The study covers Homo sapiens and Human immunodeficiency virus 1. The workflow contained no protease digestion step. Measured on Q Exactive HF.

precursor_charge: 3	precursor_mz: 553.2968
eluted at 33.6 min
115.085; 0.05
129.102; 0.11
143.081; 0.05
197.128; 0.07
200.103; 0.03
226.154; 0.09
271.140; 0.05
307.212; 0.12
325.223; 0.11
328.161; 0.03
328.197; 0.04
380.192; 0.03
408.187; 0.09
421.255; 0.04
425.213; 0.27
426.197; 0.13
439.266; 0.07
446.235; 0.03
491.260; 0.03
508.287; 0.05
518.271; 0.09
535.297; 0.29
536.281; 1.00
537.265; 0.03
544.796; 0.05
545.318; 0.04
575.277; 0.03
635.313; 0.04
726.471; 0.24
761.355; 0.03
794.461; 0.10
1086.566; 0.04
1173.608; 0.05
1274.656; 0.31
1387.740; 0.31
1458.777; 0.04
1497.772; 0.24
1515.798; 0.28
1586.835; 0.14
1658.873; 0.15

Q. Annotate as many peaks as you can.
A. 115.085 is a2, 143.081 is b2, 271.140 is b3, 446.235 is y4, 575.277 is y5, 761.355 is y6, 1173.608 is y9, 1274.656 is y10, 1387.740 is y11, 1515.798 is y12, 1586.835 is y13

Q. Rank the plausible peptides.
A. AAQITQRKWEAARE - 0.99

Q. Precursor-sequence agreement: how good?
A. Against the calculated m/z of 553.2971, the error is -0.6 ppm.

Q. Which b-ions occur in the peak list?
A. b2 and b3.

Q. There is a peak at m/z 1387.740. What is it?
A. The identity of the m/z 1387.740 peak is y11: the last 11 residues (ITQRKWEAARE), charge 1+.